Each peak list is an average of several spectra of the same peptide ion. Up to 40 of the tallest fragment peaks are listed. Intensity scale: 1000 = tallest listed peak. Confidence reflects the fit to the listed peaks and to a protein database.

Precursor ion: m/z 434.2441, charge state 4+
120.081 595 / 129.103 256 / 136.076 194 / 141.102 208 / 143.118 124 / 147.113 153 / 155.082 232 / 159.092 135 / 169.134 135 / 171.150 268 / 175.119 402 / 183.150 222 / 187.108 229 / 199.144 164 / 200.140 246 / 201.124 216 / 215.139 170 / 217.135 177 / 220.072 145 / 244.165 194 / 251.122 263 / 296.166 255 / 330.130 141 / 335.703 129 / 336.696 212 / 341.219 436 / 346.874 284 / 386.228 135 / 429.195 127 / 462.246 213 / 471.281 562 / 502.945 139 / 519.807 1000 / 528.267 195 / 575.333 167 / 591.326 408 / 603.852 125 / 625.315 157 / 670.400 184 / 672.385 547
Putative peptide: VVEEAPAPGITPELRR (prob. 99%)
PTMs: none | Calculated mass: 1732.9472 Da | Backbone bonds with an ion: 8 of 15 | Protein match: Biotin carboxylase (accC, P24182) | Protein positions: 239-254 | Protein's organism: Escherichia coli | Order not fixed by the main ion series: E3-A5, G9-I10, P12-R15
Assignments: 175.119: y1 | 670.400: y5 | 335.703: y5^2 | 386.228: y6^2 | 471.281: y8^2 | 519.807: y9^2 | 346.874: y9^3 | 603.852: y11^2 | 199.144: b2 | 528.267: b5 | 625.315: b6 | 171.150: a2 | 330.130: internal EEA | 429.195: internal VEEA

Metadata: The sample analysed here came from Escherichia coli. Method used for fragmentation: HCD.